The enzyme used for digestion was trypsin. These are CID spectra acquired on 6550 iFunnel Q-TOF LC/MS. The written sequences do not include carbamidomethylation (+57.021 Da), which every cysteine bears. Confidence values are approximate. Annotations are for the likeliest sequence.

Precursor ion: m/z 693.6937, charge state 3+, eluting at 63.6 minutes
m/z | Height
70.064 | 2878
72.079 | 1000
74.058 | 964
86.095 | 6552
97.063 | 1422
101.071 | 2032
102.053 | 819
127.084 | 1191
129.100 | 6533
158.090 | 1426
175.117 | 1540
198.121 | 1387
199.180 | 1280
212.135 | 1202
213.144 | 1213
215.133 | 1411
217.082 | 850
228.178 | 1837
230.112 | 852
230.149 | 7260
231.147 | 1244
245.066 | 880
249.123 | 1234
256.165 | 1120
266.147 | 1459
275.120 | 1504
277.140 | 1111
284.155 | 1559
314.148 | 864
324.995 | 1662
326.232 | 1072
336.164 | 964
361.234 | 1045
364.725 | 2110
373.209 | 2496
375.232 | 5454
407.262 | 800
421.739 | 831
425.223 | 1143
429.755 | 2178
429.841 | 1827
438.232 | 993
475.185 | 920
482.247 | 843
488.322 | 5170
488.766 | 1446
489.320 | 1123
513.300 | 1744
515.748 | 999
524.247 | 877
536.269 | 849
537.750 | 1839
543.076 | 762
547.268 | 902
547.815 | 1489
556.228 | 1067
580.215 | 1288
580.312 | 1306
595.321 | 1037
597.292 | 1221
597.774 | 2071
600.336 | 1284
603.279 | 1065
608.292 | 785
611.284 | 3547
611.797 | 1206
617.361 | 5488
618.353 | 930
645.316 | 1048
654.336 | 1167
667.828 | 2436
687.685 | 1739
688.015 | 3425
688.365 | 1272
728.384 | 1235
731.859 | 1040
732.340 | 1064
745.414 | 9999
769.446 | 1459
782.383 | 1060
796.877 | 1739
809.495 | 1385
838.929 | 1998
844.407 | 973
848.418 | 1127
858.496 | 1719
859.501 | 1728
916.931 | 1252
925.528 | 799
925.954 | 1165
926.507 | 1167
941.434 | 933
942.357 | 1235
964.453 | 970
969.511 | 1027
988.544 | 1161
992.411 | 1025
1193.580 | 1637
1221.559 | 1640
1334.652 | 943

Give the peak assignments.
70.06 Imm-P, 72.08 Imm-V, 86.10 Imm-L/I, 101.07 Imm-Q, 158.09 y1-NH3, 175.12 y1, 212.14 b2-H2O, 217.08 int(TD), 230.15 b2, 249.12 int(FT), 373.21 y6^2, 375.23 y3, 429.76 y7^2, 482.25 b9^2, 488.32 y4, 513.30 b5, 537.75 b10-H2O^2, 600.34 b6, 611.28 b11^2, 617.36 y5, 667.83 b12^2, 687.69 precursor-H2O^3, 688.02 precursor-NH3^3, 728.38 y6-NH3, 731.86 b13^2, 745.41 y6, 844.41 b15-NH3^2, 858.50 y7, 859.50 y7 M+1, 916.93 y16-NH3^2, 1221.56 b11, 1334.65 b12

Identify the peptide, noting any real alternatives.
TKPSVSFTDEEIQELTVR (prob. 0.99)